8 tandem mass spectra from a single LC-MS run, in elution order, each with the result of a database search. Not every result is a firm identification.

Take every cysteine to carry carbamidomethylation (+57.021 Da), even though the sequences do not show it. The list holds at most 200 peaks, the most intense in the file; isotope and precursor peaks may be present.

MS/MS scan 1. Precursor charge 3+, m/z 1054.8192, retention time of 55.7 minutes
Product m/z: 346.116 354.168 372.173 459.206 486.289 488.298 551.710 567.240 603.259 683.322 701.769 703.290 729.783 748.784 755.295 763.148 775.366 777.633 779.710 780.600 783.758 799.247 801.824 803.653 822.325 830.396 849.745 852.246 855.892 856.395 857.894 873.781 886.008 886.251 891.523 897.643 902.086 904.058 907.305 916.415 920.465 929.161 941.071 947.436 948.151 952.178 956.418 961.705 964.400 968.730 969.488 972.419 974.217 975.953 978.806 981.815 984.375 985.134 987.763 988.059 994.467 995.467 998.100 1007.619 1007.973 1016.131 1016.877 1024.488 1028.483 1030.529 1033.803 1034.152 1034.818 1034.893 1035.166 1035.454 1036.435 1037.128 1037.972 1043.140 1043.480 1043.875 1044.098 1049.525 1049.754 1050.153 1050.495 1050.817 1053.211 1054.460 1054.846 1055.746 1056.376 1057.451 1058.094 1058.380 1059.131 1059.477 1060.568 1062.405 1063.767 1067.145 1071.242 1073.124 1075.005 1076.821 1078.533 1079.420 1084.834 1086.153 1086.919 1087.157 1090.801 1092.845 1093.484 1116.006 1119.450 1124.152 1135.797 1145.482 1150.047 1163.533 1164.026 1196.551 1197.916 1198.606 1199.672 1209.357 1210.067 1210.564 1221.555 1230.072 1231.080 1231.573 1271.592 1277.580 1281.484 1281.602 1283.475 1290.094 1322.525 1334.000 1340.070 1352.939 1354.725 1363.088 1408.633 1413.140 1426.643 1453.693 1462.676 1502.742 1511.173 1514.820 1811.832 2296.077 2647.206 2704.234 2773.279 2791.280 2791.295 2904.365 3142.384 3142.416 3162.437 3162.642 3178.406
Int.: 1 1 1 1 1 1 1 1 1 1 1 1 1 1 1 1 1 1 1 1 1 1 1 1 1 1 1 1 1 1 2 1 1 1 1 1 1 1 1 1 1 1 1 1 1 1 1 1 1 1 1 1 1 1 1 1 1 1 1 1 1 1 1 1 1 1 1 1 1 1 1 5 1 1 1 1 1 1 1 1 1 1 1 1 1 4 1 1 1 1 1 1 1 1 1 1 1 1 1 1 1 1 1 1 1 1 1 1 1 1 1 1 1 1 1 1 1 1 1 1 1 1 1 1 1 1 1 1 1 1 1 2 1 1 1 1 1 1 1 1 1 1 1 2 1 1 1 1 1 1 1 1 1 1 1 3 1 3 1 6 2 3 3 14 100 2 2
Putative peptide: EEISGSTYFTVHTPM[+15.9949]DQYTACGGKPLEK, 90%
Annotation: 486.289 y4, 855.892 y15++, 1811.832 y16, 1024.488 y18++, 1075.005 y19++, 2296.077 y20, 1230.072 y21++, 2647.206 y23, 2704.234 y24, 2791.280 y25, 2904.365 y26, 372.173 b3, 459.206 b4, 603.259 b6, 775.366 b14++, 1221.555 y21-NH3++, 1271.592 y22-H2O++, 2773.279 y25-H2O, 354.168 b3-H2O, 1196.551 b11-H2O, 1093.484 b19-H2O++, 3162.437 precursor, 856.395 y15++ isotope

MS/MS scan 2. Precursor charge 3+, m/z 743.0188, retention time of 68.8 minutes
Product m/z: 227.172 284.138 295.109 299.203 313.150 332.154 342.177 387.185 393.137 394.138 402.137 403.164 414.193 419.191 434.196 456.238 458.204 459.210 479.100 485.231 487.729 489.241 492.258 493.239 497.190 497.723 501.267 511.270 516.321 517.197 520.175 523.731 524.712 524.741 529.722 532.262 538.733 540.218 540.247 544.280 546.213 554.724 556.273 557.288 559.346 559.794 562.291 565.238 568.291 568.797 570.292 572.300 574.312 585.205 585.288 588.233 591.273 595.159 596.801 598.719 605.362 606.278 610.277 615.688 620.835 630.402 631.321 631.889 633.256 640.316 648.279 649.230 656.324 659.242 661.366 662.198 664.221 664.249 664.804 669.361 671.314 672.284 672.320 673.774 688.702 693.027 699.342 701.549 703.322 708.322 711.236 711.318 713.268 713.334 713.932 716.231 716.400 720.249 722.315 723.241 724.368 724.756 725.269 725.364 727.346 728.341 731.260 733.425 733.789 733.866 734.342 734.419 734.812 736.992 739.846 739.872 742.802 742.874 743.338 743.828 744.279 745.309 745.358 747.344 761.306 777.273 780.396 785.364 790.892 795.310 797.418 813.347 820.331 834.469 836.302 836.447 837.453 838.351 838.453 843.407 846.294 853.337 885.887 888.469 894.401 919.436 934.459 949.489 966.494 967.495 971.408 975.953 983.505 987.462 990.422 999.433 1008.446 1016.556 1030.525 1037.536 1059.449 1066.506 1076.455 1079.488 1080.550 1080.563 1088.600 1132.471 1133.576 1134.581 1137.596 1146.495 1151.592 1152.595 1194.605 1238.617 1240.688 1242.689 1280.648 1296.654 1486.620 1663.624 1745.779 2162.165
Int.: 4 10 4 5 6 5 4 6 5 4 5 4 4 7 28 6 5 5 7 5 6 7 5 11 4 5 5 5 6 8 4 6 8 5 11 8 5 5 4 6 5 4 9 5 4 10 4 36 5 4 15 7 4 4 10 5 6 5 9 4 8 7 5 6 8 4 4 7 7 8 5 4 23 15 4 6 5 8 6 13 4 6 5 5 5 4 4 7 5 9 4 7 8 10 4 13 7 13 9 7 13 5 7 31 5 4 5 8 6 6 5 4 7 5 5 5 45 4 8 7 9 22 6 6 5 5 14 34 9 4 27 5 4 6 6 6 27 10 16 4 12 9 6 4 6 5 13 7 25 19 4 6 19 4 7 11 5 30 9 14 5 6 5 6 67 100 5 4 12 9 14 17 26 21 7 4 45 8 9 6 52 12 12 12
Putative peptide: IVGGEEAEM[+15.9949]GSAPWQVM[+15.9949]LYK, 99%
Annotation: 570.292 y4, 669.361 y5, 797.418 y6, 983.505 y7, 492.258 y7++, 1080.550 y8, 1151.592 y9, 1238.617 y10, 456.238 b5, 585.288 b6, 656.324 b7, 785.364 b8, 1076.455 b11, 605.362 y5-CH4SO, 733.425 y6-CH4SO, 780.396 y6-NH3, 1016.556 y8-CH4SO, 532.262 y8-NH3++, 713.334 y12-NH3++, 999.433 y18-NH3++, 971.408 b10-H2O, 557.288 a6, 313.150 GSAP internal, 1152.595 y9 isotope

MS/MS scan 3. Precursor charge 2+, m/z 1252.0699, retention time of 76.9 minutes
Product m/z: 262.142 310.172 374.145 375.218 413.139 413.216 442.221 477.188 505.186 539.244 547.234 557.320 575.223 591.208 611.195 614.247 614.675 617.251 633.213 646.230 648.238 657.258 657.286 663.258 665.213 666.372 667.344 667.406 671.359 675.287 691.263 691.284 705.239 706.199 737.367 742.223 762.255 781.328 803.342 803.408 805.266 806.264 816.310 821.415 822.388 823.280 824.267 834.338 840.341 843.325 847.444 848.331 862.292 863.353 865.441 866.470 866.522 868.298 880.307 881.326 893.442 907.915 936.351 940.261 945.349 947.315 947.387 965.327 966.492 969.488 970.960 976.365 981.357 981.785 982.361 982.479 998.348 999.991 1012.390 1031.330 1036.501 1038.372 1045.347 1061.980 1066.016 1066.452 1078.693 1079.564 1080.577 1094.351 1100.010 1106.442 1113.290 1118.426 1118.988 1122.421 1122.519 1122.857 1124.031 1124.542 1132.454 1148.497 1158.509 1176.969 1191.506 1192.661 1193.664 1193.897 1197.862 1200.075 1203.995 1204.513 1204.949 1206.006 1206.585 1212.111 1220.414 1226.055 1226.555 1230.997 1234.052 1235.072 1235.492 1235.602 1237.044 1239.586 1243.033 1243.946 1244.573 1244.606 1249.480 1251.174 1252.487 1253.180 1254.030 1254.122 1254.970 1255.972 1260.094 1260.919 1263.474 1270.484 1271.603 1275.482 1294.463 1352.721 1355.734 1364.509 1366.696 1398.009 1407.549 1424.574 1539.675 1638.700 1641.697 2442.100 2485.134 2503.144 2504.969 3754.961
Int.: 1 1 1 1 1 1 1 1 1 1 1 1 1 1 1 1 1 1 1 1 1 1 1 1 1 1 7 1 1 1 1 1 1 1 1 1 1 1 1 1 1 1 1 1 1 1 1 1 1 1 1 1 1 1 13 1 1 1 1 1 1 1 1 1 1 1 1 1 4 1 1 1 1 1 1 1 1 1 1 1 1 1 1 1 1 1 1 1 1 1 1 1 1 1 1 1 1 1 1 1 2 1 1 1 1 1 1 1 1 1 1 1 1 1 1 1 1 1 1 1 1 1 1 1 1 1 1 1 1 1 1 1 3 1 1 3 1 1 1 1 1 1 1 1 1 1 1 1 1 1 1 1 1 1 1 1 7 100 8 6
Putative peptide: VCNMGTCGTGLCLLTPTPPYYK, 60%
Annotation: 310.172 y2, 667.344 y5, 865.441 y7, 966.492 y8, 1192.661 y10, 999.991 y18++, 1122.519 y20++, 374.145 b3, 505.186 b4, 663.258 b6, 880.307 b8, 981.357 b9, 1038.372 b10, 1424.574 b13, 1638.700 b15, 646.230 b6-NH3, 862.292 b8-H2O, 1294.463 b12-NH3, 1407.549 b13-NH3, 2503.144 precursor, 982.361 b9 isotope, 1193.664 y10 isotope

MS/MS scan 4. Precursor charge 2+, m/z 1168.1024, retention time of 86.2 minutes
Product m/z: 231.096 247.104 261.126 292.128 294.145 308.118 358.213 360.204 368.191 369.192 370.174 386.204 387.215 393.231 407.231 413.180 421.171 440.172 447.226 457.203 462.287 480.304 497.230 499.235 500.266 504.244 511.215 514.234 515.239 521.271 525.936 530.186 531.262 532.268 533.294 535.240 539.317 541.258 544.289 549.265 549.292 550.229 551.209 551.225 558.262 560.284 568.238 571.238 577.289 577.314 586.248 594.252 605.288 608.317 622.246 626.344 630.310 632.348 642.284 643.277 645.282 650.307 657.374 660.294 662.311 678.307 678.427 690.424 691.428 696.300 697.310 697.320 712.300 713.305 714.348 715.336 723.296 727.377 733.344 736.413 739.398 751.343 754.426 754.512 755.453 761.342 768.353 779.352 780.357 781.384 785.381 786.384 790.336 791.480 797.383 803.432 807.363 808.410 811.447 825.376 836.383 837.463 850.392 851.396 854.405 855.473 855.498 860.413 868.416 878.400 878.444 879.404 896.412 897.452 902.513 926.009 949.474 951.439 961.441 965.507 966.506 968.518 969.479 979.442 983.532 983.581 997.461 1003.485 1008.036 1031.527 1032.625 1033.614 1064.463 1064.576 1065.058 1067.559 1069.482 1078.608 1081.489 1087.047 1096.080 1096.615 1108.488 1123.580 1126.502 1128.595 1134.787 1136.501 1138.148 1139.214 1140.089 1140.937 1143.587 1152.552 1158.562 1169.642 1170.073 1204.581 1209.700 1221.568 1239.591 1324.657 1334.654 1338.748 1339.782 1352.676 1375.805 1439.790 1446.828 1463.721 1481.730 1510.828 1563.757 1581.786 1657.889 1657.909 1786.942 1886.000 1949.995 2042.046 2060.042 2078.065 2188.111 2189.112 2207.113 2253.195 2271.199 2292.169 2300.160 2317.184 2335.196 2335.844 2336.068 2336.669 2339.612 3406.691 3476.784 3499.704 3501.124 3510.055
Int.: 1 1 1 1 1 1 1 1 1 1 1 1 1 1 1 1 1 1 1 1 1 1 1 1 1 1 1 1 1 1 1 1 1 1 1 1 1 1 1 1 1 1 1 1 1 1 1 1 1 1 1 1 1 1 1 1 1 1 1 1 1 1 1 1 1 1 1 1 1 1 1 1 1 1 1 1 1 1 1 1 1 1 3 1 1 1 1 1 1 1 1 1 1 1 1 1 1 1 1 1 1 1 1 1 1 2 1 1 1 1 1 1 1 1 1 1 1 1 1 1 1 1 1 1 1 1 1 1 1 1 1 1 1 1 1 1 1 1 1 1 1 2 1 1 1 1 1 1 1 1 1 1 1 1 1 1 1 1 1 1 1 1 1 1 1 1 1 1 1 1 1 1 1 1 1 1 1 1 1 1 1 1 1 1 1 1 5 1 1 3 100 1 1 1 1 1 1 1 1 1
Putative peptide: GSLQYEFATEILQTPIHLM[+15.9949]K, 90%
Annotation: 294.145 y2, 407.231 y3, 544.289 y4, 657.374 y5, 754.426 y6, 855.473 y7, 983.532 y8, 1096.615 y9, 1209.700 y10, 1338.748 y11, 1439.790 y12, 1510.828 y13, 1657.889 y14, 1786.942 y15, 1949.995 y16, 2078.065 y17, 1096.080 y18++, 386.204 b4, 549.265 b5, 678.307 b6, 825.376 b7, 896.412 b8, 997.461 b9, 1126.502 b10, 1239.591 b11, 1352.676 b12, 1581.786 b14, 2042.046 b18, 690.424 y6-CH4SO, 791.480 y7-CH4SO, 837.463 y7-H2O, 1078.608 y9-H2O, 1446.828 y13-CH4SO, 1886.000 y16-CH4SO, 2060.042 y17-H2O, 368.191 b4-H2O, 660.294 b6-H2O, 807.363 b7-H2O, 878.400 b8-H2O, 979.442 b9-H2O, 1108.488 b10-H2O, 1221.568 b11-H2O, 1334.654 b12-H2O, 1563.757 b14-H2O, 521.271 a5, 797.383 a7, 868.416 a8, 2335.196 precursor, 691.428 y6-CH4SO isotope, 879.404 b8-H2O isotope

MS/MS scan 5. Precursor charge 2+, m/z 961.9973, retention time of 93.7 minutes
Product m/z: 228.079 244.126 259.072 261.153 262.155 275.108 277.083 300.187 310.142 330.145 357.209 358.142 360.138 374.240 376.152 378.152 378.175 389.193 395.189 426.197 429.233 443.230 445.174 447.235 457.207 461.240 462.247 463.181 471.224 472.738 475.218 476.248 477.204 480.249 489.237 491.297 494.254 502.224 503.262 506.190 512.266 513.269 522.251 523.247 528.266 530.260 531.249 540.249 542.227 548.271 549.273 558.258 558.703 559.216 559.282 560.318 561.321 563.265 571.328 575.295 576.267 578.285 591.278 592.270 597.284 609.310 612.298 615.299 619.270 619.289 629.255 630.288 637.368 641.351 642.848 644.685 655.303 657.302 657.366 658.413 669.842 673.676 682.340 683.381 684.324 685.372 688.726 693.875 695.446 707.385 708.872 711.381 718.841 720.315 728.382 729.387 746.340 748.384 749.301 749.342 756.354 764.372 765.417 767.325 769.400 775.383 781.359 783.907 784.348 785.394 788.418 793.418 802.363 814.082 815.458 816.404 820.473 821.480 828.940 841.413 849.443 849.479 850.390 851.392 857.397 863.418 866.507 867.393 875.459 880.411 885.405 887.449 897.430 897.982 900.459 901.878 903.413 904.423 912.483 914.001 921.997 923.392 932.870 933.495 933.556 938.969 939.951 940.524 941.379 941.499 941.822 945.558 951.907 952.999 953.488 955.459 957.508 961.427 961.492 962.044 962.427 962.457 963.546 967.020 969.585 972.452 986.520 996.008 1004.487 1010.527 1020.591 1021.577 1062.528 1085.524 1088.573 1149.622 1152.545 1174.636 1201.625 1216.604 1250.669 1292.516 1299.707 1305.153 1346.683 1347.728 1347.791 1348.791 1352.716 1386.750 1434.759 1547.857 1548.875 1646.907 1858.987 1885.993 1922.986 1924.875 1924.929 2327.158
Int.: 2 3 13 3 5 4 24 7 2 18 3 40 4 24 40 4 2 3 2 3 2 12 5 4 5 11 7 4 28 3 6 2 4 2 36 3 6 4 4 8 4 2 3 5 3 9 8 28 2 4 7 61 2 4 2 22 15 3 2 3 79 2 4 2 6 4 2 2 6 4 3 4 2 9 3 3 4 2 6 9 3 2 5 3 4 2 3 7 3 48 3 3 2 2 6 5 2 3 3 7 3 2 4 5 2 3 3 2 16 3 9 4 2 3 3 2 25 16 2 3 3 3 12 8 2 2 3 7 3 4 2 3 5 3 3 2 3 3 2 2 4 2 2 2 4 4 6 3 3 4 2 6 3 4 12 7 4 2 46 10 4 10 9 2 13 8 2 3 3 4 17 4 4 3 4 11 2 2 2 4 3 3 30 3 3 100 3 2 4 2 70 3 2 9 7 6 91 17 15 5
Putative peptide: EM[+15.9949]VLSPTESLIFWINK, 99%
Annotation: 261.153 y2, 374.240 y3, 560.318 y4, 707.385 y5, 820.473 y6, 933.556 y7, 1020.591 y8, 1149.622 y9, 1250.669 y10, 1347.728 y11, 1434.759 y12, 1547.857 y13, 1646.907 y14, 277.083 b2, 376.152 b3, 489.237 b4, 576.267 b5, 903.413 b8, 1216.604 b11, 244.126 y2-NH3, 357.209 y3-NH3, 708.872 y12-H2O++, 765.417 y13-H2O++, 815.458 y14-NH3++, 259.072 b2-H2O, 358.142 b3-H2O, 471.224 b4-H2O, 512.266 b5-CH4SO, 558.258 b5-H2O, 655.303 b6-H2O, 756.354 b7-H2O, 885.405 b8-H2O, 1085.524 b10-H2O, 461.240 a4, 548.271 a5, 952.999 precursor-H2O++, 953.488 precursor-NH3++, 1922.986 precursor, 447.235 IFW internal, 528.266 PTESL internal, 641.351 PTESLI internal, 462.247 a4 isotope, 513.269 b5-CH4SO isotope, 561.321 y4 isotope, 821.480 y6 isotope
Probably mixed in: DEFNIIELVTGEGNSSAK (2+, m/z 961.97): 506.190 b4, 619.270 b5, 749.342 y8, 850.390 y9

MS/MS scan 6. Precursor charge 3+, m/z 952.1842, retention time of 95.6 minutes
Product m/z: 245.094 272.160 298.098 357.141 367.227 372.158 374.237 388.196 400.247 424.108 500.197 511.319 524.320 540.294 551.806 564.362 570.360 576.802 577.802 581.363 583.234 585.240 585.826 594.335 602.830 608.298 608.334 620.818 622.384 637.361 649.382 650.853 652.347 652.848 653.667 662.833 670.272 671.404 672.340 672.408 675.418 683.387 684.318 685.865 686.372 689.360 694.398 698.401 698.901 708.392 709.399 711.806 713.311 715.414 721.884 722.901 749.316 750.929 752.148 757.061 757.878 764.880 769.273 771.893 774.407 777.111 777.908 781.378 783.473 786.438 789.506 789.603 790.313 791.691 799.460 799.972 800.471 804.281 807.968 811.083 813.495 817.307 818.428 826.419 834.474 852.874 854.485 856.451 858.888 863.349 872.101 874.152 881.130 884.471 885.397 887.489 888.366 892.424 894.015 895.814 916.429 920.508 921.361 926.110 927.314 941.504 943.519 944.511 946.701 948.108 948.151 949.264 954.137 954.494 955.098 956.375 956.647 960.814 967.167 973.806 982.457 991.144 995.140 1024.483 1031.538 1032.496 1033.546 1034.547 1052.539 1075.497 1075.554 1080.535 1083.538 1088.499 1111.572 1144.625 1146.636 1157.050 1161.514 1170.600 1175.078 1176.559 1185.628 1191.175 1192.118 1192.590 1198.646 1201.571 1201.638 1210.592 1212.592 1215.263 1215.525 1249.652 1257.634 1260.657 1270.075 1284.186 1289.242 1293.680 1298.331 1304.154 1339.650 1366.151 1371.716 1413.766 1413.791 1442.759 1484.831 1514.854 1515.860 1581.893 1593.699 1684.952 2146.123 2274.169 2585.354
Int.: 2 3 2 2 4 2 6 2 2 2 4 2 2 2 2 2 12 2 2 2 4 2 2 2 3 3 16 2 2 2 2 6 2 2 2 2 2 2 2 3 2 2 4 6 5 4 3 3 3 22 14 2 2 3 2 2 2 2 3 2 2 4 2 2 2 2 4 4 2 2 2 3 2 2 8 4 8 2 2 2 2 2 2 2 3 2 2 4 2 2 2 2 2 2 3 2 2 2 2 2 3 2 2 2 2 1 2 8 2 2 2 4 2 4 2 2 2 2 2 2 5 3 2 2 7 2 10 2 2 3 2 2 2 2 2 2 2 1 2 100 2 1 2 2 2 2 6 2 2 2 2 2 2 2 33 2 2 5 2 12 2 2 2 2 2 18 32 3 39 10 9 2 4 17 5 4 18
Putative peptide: GLVPTLEYTINVIALSPEGESTPVVQK, 90%
Annotation: 374.237 y3, 570.360 y5, 671.404 y6, 887.489 y8, 944.511 y9, 1170.600 y11, 1257.634 y12, 685.865 y13++, 777.908 y15++, 884.471 y17++, 2274.169 y21, 2585.354 y24, 367.227 b4, 581.363 b6, 1201.638 b11, 1413.791 b13, 1484.831 b14, 1684.952 b16, 576.802 y11-H2O++, 1185.628 y22-NH3++, 1284.186 y24-H2O++, 272.160 ALS internal, 500.197 PEGES internal, 686.372 y13++ isotope

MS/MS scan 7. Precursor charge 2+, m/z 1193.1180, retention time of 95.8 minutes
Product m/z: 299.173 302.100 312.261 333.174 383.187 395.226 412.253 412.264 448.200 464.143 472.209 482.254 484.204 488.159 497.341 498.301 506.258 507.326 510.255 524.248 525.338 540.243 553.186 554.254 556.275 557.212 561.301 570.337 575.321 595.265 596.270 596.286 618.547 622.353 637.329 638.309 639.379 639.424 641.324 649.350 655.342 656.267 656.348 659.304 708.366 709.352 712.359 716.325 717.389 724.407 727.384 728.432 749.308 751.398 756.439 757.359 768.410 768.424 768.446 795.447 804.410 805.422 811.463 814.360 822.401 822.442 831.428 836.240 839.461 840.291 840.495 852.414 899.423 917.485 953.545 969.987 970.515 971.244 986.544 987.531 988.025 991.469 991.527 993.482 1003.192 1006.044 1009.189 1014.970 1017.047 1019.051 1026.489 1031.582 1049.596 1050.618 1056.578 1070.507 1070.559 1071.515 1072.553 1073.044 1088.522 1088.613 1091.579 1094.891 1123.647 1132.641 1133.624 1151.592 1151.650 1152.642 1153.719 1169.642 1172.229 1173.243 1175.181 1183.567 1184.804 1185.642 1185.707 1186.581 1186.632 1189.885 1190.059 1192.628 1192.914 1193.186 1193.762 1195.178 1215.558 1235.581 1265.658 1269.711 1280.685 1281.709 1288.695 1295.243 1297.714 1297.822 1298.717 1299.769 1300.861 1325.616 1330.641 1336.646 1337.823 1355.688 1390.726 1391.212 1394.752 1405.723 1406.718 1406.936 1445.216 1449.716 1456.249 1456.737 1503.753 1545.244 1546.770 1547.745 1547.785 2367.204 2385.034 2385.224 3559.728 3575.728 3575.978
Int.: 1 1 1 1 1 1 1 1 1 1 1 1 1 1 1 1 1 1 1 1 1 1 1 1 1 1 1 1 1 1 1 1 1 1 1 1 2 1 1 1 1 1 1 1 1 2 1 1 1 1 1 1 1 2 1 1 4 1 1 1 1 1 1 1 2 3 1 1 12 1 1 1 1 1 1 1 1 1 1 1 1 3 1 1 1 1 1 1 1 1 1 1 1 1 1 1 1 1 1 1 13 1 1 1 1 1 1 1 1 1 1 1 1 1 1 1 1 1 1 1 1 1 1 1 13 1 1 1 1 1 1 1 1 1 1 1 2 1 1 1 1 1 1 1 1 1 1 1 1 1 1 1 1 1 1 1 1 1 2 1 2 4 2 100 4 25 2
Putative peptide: LQGLLNEAPLTFPPADIFDEGK, 90%
Annotation: 333.174 y3, 448.200 y4, 595.265 y5, 991.469 y9, 1088.522 y10, 1235.581 y11, 1336.646 y12, 1449.716 y13, 1546.770 y14, 1072.553 y20++, 299.173 b3, 412.253 b4, 525.338 b5, 639.379 b6, 768.424 b7, 839.461 b8, 1049.596 b10, 1297.714 b12, 1394.752 b13, 1070.507 y10-H2O, 395.226 b4-NH3, 507.326 b5-H2O, 622.353 b6-NH3, 751.398 b7-NH3, 822.442 b8-NH3, 1031.582 b10-H2O, 1132.641 b11-H2O, 1133.624 b11-NH3, 1280.685 b12-NH3, 497.341 a5, 811.463 a8, 1269.711 a12, 2385.224 precursor, 302.100 DEG internal, 641.324 PPADIF internal, 659.304 PADIFD internal, 596.270 y5 isotope, 1071.515 y10-H2O isotope, 1298.717 b12 isotope, 1547.785 y14 isotope

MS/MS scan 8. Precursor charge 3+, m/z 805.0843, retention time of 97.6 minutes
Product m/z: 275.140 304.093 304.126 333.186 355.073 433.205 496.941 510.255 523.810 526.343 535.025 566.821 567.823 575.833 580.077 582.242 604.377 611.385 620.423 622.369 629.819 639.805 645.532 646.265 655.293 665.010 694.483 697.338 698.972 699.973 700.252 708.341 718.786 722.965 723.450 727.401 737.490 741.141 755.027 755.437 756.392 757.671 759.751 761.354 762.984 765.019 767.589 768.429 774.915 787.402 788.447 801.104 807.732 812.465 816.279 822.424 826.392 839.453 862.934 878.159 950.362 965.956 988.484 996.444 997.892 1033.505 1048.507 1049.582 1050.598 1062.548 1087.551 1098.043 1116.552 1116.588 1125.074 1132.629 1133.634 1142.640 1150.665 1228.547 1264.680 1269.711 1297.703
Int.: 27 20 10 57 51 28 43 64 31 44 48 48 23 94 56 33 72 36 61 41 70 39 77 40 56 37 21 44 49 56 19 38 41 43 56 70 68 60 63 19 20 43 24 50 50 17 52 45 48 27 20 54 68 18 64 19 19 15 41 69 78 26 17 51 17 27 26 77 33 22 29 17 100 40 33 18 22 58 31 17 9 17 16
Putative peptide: LQGLLNEAPLTFPPVDIFDEGK, 90%
Annotation: 708.341 y6, 510.255 y9++, 1116.552 y10, 768.429 b7, 839.453 b8, 1049.582 b10, 1150.665 b11, 1297.703 b12, 822.424 b8-NH3, 1132.629 b11-H2O, 1133.634 b11-NH3, 1269.711 a12

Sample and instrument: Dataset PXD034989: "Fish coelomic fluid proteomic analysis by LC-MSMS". Proteins were digested with trypsin. Instrument | timsTOF Pro.